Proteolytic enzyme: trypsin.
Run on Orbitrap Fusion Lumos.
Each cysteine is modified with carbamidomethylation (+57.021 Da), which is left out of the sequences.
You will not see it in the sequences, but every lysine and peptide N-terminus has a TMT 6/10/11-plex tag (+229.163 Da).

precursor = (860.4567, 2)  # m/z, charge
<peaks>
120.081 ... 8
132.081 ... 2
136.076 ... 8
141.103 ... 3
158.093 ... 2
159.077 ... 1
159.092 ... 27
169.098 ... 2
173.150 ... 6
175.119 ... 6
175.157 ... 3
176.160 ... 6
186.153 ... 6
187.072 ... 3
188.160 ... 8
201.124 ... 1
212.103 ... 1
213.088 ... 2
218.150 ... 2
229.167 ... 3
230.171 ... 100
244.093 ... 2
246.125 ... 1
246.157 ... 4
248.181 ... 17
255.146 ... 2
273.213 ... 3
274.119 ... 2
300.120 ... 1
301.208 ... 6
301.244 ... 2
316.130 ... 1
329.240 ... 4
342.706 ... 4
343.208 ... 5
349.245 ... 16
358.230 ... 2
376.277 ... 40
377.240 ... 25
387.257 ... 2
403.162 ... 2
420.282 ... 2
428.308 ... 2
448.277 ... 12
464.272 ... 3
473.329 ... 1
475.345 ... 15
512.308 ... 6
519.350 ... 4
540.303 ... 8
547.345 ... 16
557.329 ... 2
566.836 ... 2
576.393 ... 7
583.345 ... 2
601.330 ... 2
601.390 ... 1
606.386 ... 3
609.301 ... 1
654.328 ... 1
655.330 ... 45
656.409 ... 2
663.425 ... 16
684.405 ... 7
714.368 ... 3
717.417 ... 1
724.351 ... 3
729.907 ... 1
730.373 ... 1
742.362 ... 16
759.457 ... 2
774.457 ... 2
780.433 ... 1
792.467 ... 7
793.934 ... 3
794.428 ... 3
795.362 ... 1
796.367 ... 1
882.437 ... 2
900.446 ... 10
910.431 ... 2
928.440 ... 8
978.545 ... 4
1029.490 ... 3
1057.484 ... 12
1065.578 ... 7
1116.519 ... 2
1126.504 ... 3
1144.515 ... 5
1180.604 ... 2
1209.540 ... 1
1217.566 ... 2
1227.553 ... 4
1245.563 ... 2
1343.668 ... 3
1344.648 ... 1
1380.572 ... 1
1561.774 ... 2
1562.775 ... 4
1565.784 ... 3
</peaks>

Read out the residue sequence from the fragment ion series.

Converting the precursor at m/z 860.4567 (2+) to neutral mass gives 1718.899 Da.

Beginning at water plus a proton (19.018), read the y ions from the C-terminus:
y1 376.277: +357.259 = K(+229.16)
y2 475.345: +99.068 = V
y3 576.393: +101.048 = T
y4 663.425: +87.032 = S
y5 792.467: +129.042 = E
y6 978.545: +186.078 = W
y7 1065.578: +87.033 = S
y8 1180.604: +115.026 = D
y9 1343.668: +163.064 = Y
From the end of the y ladder to the whole peptide (MH+): 376.24 = F with the terminal +229.16

The b ions, taken from the N-terminus, build up from a proton (1.007):
b1 377.240: +376.233 = F with the terminal +229.16
b2 540.303: +163.063 = Y
b3 655.330: +115.027 = D
b4 742.362: +87.032 = S
b5 928.440: +186.078 = W
b6 1057.484: +129.044 = E
b7 1144.515: +87.031 = S
b8 1245.563: +101.048 = T
Last b ion to MH+ minus water: 456.33 = perhaps K(+229.16) + V (order unknown)

The assignment is FYDSWESTVK, and calculation gives its mass as 1718.892 Da.

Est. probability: 0.99
Marked peaks:
  120.081 F immonium
  136.076 Y immonium
  159.092 W immonium
  201.124 TV internal
  230.171 intact tag
  246.125 SW-CO internal
  274.119 SW internal
  316.130 WE internal
  349.245 a1
  376.277 y1
  377.240 b1
  403.162 SWE internal
  475.345 y2
  512.308 a2
  540.303 b2
  576.393 y3
  655.330 b3
  663.425 y4
  714.368 a4
  724.351 b4-H2O
  742.362 b4
  774.457 y5-H2O
  792.467 y5
  900.446 a5
  910.431 b5-H2O
  928.440 b5
  978.545 y6
  1029.490 a6
  1057.484 b6
  1065.578 y7
  1116.519 a7
  1126.504 b7-H2O
  1144.515 b7
  1180.604 y8
  1217.566 a8
  1227.553 b8-H2O
  1245.563 b8
  1343.668 y9
Likely interfering peptide: AFVHWYVGEGM(+15.99)EEGEFSEAR, 3+, precursor 859.07. Ions: y1 175.119, y2 246.157, b2 448.277, b3 547.345, y5 609.301, b4 684.405, y7 795.362